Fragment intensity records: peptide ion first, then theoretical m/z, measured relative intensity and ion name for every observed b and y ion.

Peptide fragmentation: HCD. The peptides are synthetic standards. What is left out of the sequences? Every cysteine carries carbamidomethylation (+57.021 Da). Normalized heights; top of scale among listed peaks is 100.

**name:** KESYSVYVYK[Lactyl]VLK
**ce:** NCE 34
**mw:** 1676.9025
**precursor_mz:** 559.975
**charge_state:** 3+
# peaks
722.445 : 100 (y5)
694.341 : 60 (b6)
821.513 : 53 (y6)
559.381 : 33 (y4)
984.576 : 29 (y7)
857.404 : 27 (b7)
595.272 : 25 (b5)
359.265 : 22 (y3)
147.113 : 17 (y1)
260.197 : 16 (y2)
258.145 : 9 (b2)
508.240 : 8 (b4)
345.177 : 8 (b3)
560.271 : 8 (b9++)
173.092 : 7 (b3++)
361.726 : 7 (y5++)
956.472 : 7 (b8)
1119.536 : 3 (b9)
411.260 : 2 (y6++)
1319.652 : 1 (b10)
492.792 : 1 (y7++)
298.140 : 1 (b5++)
1083.645 : 1 (y8)

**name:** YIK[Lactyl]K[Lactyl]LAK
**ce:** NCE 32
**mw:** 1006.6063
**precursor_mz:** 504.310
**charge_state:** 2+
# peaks
731.466 : 100 (y5)
531.350 : 24 (y4)
218.150 : 23 (y2)
147.113 : 21 (y1)
844.550 : 21 (y6)
331.234 : 15 (y3)
422.779 : 13 (y6++)
277.155 : 13 (b2)
477.271 : 8 (b3)
366.237 : 6 (y5++)
677.387 : 3 (b4)
790.471 : 2 (b5)
339.197 : 2 (b4++)
861.508 : 1 (b6)

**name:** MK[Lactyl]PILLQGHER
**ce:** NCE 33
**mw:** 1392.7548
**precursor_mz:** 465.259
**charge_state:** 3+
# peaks
852.469 : 100 (y7)
626.300 : 62 (y5)
739.385 : 62 (y6)
498.242 : 48 (y4)
175.119 : 36 (y1)
332.164 : 36 (b2)
965.553 : 26 (y8)
531.806 : 17 (y9++)
542.301 : 12 (b4)
426.738 : 12 (y7++)
304.162 : 10 (y2)
441.220 : 9 (y3)
370.196 : 8 (y6++)
655.385 : 8 (b5)
483.280 : 7 (y8++)
221.114 : 4 (y3++)
1062.605 : 4 (y9)
429.217 : 3 (b3)
313.654 : 2 (y5++)

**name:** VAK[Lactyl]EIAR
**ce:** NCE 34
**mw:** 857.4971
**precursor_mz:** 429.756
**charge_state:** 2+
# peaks
759.436 : 100 (y6)
688.399 : 88 (y5)
488.283 : 78 (y4)
359.240 : 34 (y3)
175.119 : 30 (y1)
344.703 : 16 (y5++)
171.113 : 14 (b2)
246.156 : 13 (y2)
371.229 : 8 (b3)
380.222 : 5 (y6++)
500.271 : 1 (b4)

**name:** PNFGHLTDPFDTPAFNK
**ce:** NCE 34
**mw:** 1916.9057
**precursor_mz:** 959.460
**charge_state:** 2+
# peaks
576.314 : 100 (y5)
882.410 : 96 (b8)
1036.510 : 90 (y9)
553.252 : 82 (b5)
261.156 : 61 (y2)
666.336 : 56 (b6)
212.103 : 47 (b2)
408.224 : 47 (y3)
147.113 : 45 (y1)
1241.559 : 40 (b11)
677.362 : 35 (y6)
1342.606 : 30 (b12)
1252.584 : 23 (y11)
767.383 : 22 (b7)
1151.537 : 20 (y10)
1126.532 : 19 (b10)
1365.668 : 17 (y12)
671.807 : 15 (b12++)
792.389 : 14 (y7)
359.171 : 13 (b3)
416.193 : 11 (b4)
910.934 : 10 (y16++)
1510.696 : 8 (b14)
621.283 : 8 (b11++)
479.261 : 7 (y4)

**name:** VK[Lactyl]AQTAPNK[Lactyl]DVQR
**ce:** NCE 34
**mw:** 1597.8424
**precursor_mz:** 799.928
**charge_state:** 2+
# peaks
928.485 : 100 (y7)
1299.665 : 79 (y11)
1100.569 : 47 (y9)
300.192 : 46 (b2)
999.522 : 40 (y8)
1228.628 : 25 (y10)
371.229 : 22 (b3)
175.119 : 13 (y1)
402.246 : 11 (y3)
464.746 : 7 (y7++)
517.273 : 7 (y4)
303.178 : 5 (y2)
717.389 : 3 (y5)
499.287 : 3 (b4)
831.432 : 3 (y6)
671.372 : 2 (b6)
600.335 : 2 (b5)

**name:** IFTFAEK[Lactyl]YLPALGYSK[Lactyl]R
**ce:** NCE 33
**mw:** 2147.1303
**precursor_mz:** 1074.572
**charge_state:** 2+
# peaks
963.526 : 100 (y8)
1076.610 : 30 (y9)
1239.673 : 27 (y10)
175.119 : 22 (y1)
261.160 : 20 (b2)
682.352 : 19 (y5)
362.207 : 11 (b3)
1568.832 : 10 (y12)
462.267 : 8 (y3)
625.330 : 7 (y4)
795.436 : 6 (y6)
1439.789 : 5 (y11)
580.313 : 4 (b5)

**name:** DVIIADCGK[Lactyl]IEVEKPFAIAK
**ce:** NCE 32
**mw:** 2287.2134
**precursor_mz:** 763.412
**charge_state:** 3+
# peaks
215.103 : 100 (b2)
147.113 : 88 (y1)
328.187 : 54 (b3)
1131.641 : 34 (y10)
751.435 : 31 (y13++)
218.150 : 31 (y2)
646.392 : 22 (y6)
1002.598 : 19 (y9)
643.818 : 17 (b11++)
774.487 : 15 (y7)
1244.725 : 12 (y11)
722.924 : 10 (y12++)
579.297 : 8 (b10++)
622.866 : 7 (y11++)
331.234 : 6 (y3)
1501.862 : 6 (y13)
943.982 : 4 (b16++)
402.271 : 4 (y4)
1044.503 : 4 (b9)
1642.836 : 3 (b14)
903.530 : 3 (y8)
1444.841 : 3 (y12)
275.173 : 2 (y5++)
441.271 : 2 (b4)

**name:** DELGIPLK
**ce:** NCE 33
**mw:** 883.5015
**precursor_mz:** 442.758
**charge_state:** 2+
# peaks
357.250 : 100 (y3)
245.077 : 39 (b2)
640.439 : 27 (y6)
147.113 : 24 (y1)
527.355 : 22 (y5)
260.197 : 11 (y2)
470.334 : 4 (y4)
415.182 : 3 (b4)
358.161 : 2 (b3)
320.723 : 1 (y6++)
385.245 : 1 (y7++)

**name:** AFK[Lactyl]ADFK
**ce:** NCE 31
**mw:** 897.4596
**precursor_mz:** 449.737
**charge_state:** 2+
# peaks
680.361 : 100 (y5)
294.181 : 99 (y2)
147.113 : 61 (y1)
480.245 : 44 (y4)
419.229 : 41 (b3)
414.219 : 40 (y6++)
409.208 : 22 (y3)
827.430 : 21 (y6)
219.113 : 20 (b2)
340.684 : 8 (y5++)
490.266 : 4 (b4)
605.293 : 2 (b5)
303.150 : 1 (b5++)
752.361 : 1 (b6)

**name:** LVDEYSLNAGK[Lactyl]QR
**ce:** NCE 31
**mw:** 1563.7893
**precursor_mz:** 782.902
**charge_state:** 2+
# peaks
945.511 : 100 (y8)
745.395 : 79 (y6)
1352.644 : 56 (y11)
560.315 : 52 (y4)
213.160 : 49 (b2)
1108.575 : 49 (y9)
328.187 : 44 (b3)
631.352 : 41 (y5)
858.479 : 38 (y7)
457.229 : 27 (b4)
303.178 : 23 (y2)
175.119 : 21 (y1)
1237.617 : 16 (y10)
503.294 : 10 (y3)
620.293 : 4 (b5)
707.325 : 3 (b6)
1451.713 : 2 (y12)
554.791 : 1 (y9++)
1005.489 : 1 (b9)
373.201 : 1 (y6++)
934.452 : 1 (b8)
820.409 : 1 (b7)
429.743 : 1 (y7++)
1062.510 : 1 (b10)
1262.626 : 1 (b11)
676.826 : 1 (y11++)
695.846 : 1 (b12++)
726.360 : 1 (y12++)

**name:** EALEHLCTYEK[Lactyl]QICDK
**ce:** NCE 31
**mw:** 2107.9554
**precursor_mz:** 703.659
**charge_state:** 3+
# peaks
147.113 : 100 (y1)
262.140 : 90 (y2)
723.832 : 38 (b11++)
201.087 : 35 (b2)
580.273 : 32 (b5)
211.589 : 31 (y3++)
693.357 : 31 (b6)
787.861 : 17 (b12++)
628.795 : 9 (y9++)
853.387 : 8 (b7)
477.721 : 7 (b8++)
559.253 : 7 (b9++)
422.170 : 4 (y3)
432.218 : 3 (y6++)
990.464 : 3 (y15++)
443.214 : 3 (b4)

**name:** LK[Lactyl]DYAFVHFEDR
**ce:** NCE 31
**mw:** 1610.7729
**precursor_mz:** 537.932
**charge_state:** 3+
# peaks
175.119 : 100 (y1)
703.316 : 15 (y5)
566.257 : 11 (y4)
290.146 : 6 (y2)
802.384 : 6 (y6)
429.234 : 4 (b3)
314.207 : 4 (b2)
649.794 : 4 (y10++)
949.453 : 3 (y7)
419.188 : 3 (y3)
1020.490 : 3 (y8)
592.298 : 2 (b4)
352.162 : 2 (y5++)
909.472 : 1 (b7)
510.749 : 1 (y8++)